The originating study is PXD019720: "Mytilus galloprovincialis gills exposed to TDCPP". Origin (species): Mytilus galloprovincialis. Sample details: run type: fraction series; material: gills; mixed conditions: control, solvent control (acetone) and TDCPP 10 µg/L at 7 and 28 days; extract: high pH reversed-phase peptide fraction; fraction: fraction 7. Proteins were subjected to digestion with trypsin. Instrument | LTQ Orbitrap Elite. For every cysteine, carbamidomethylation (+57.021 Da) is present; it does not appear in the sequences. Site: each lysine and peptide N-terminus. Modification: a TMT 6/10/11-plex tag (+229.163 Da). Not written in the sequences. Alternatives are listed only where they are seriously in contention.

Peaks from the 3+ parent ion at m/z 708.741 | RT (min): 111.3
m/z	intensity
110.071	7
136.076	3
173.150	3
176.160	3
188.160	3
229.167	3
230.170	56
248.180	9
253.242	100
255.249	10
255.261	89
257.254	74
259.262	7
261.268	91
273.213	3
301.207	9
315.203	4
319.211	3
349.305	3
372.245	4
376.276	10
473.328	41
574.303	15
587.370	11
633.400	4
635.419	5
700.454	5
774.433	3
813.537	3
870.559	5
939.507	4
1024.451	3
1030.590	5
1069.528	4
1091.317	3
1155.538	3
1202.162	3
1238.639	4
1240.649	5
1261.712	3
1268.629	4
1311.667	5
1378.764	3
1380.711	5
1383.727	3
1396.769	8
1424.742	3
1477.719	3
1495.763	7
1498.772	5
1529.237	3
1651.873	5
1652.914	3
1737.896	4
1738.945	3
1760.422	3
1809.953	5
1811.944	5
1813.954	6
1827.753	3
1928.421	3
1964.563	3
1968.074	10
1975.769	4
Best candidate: AASDKYCGLLNPK (prob. 99%)
Mods: only the fixed ones
Calculated monoisotopic mass: 2123.2017 Da
Matched intensity: 26%
From protein: Zonadhesin (MGAL_10B036615, A0A8B6D481)
Position in protein: 1422-1434
Organism: Mytilus galloprovincialis
Precursor neutral mass: 2123.201 Da
Residues the ladder does not order: S3-D4, K5-Y6
Ion assignments: 230.170 -> tag ion; 473.328 -> y2+; 574.303 -> b4+; 587.370 -> y3+; 376.276 -> y1+; 301.207 -> b1+; 1396.769 -> a9+; 1651.873 -> b11+; 1311.667 -> b8+; 700.454 -> y4+; 870.559 -> y6+; 1030.590 -> y7+; 372.245 -> b2+; 813.537 -> y5+; 1424.742 -> b9+; 273.213 -> a1+; 136.076 -> imm Y